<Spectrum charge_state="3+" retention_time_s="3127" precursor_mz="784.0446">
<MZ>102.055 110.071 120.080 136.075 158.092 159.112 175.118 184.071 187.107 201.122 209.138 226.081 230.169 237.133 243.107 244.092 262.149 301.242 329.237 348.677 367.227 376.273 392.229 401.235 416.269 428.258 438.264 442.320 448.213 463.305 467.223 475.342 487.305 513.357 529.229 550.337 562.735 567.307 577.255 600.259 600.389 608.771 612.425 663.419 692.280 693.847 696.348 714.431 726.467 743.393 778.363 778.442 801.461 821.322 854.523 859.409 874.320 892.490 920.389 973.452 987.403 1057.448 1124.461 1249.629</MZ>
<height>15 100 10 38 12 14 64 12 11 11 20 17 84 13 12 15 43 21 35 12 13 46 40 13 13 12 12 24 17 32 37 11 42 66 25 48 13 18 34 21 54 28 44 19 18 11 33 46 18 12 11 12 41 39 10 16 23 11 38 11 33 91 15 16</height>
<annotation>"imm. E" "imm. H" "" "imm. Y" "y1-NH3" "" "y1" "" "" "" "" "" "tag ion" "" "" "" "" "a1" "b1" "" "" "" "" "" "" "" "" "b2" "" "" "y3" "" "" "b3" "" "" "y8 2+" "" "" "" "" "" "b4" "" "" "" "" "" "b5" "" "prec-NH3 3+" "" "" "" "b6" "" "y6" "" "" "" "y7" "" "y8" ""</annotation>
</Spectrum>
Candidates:
1. [TMT6plex]-VLAVNQENEHLM[Dioxidation]EDYER - 85%
Elemental formula: C96[13C]4H157N26[15N]O36S
Calculated mass: 2349.1110 Da
Mass error: +0.4 ppm
Cleavages seen: 11 of 16
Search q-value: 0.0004
Protein match: Alpha-actinin-4 (Actn4, P57780)
Location: 285-301
Taxon: Mus musculus
Precursor neutral mass: 2349.112 Da
Order taken from the database: E7-E9, M12-D14, Y15-E16

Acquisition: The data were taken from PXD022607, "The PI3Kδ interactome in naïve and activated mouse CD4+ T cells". Source organism: Mus musculus. Experimental condition: material: CD4+ T cell blasts; extract: streptavidin affinity purification; mixed: p110δ-AviTag vs control pull-down, unstimulated vs TCR-stimulated. Digestion enzyme: trypsin. Run on Q Exactive Plus, fragmented with HCD.